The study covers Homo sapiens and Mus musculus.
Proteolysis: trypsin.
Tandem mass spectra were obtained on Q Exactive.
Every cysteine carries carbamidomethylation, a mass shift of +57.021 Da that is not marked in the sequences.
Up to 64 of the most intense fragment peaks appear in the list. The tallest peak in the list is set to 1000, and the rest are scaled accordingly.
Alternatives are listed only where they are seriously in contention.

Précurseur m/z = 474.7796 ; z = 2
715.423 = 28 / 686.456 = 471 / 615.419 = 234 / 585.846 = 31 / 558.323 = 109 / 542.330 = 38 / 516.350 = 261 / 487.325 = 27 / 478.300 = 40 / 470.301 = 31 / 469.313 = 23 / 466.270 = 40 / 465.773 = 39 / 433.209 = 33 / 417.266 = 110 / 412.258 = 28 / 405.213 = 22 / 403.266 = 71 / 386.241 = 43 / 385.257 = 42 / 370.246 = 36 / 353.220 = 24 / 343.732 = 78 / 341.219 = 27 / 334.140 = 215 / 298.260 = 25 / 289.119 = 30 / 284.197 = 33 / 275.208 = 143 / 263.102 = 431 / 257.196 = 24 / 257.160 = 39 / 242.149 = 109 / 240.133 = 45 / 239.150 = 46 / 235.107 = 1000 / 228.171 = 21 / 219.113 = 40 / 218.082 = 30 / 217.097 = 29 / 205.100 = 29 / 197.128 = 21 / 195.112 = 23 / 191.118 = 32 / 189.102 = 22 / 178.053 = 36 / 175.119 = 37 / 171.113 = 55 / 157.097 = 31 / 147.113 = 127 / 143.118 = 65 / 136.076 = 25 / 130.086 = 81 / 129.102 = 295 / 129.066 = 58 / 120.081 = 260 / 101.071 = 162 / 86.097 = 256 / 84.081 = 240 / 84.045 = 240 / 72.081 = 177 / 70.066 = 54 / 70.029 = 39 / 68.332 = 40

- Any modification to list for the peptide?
  Yes, deamidation on N1.

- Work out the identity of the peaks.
  147.11	y1
275.21	y2
403.27	y3
516.35	y4
615.42	y5
686.46	y6
343.73	y6++
417.27	y7++
263.10	b2
334.14	b3
433.21	b4
129.10	y1-H2O
130.09	y1-NH3
257.20	y2-H2O
385.26	y3-H2O
386.24	y3-NH3
235.11	a2
405.21	a4
465.77	p-H2O++
466.27	p-NH3++
143.12	internal-AV-CO
171.11	internal-AV
191.12	internal-FA-CO
219.11	internal-FA
242.15	internal-LQ
257.16	internal-QK
284.20	internal-AVL
341.22	internal-VLQ
370.25	internal-LQK
412.26	internal-AVLQ
469.31	internal-VLQK
72.08	imm(V)
84.05	imm(Q-NH3)
84.08	imm(K-NH3)
86.10	imm(L/I)
101.07	imm(Q)
120.08	imm(F)

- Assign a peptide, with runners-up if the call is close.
  1. N[Deamidated]FAVLQKK: confident

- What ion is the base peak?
  That's a2 at m/z 235.107, in other words the first 2 residues (NF), charge 1+, minus CO.

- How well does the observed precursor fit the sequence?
  The error is +0.7 ppm relative to the theoretical m/z of 474.7793.